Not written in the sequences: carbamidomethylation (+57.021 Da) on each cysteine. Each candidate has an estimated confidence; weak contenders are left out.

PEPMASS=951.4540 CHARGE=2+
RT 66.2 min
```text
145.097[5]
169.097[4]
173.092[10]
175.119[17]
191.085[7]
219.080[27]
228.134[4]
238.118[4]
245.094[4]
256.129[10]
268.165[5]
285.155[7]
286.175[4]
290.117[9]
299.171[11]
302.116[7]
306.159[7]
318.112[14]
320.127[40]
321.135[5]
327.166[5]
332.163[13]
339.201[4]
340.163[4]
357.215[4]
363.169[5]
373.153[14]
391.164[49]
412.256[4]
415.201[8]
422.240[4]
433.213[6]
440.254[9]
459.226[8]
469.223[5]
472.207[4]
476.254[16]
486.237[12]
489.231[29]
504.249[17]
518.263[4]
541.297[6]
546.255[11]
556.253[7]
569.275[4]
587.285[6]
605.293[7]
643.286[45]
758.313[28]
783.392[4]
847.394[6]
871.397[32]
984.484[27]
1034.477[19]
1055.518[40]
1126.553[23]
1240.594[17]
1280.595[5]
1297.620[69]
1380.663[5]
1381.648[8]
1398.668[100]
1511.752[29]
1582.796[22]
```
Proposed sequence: TAM(+15.99)ALTGNAALLDSSYMR - 0.90
Modified residues: oxidation on M3 | Elemental formula: C79H132N22O28S2 | Calculated mass: 1900.9023 Da | Matched intensity: 82% | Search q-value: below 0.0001 | Observed mass: 1900.893 Da
Annotation:
m/z 175.12: y1
m/z 306.16: y2
m/z 469.22: y3
m/z 556.25: y4
m/z 643.29: y5
m/z 758.31: y6
m/z 871.40: y7
m/z 984.48: y8
m/z 1055.52: y9
m/z 1126.55: y10
m/z 1240.59: y11
m/z 1297.62: y12
m/z 1398.67: y13
m/z 1511.75: y14
m/z 1582.80: y15
m/z 173.09: b2
m/z 320.13: b3
m/z 391.16: b4
m/z 504.25: b5
m/z 605.29: b6
m/z 847.39: b9
m/z 1280.60: y12-NH3
m/z 1380.66: y13-H2O
m/z 1381.65: y13-NH3
m/z 256.13: b3-CH4SO
m/z 302.12: b3-H2O
m/z 327.17: b4-CH4SO
m/z 373.15: b4-H2O
m/z 486.24: b5-H2O
m/z 541.30: b6-CH4SO
m/z 587.29: b6-H2O
m/z 145.10: a2
m/z 363.17: a4
m/z 476.25: a5
m/z 191.09: int AM(+15.99)-CO
m/z 219.08: int AM(+15.99)
m/z 268.17: int ALT-H2O
m/z 286.18: int ALT
m/z 290.12: int AM(+15.99)A
m/z 332.16: int M(+15.99)AL
m/z 433.21: int M(+15.99)ALT

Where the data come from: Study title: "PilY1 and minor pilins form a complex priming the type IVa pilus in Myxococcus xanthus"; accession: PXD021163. The sample was taken from Myxococcus xanthus DK 1622. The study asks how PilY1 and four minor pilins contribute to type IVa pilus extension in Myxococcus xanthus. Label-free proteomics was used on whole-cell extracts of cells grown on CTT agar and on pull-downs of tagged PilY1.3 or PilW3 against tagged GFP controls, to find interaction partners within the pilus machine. Recorded for this sample: strain: DK1622 derivative. The digestion used trypsin. Run on Q Exactive.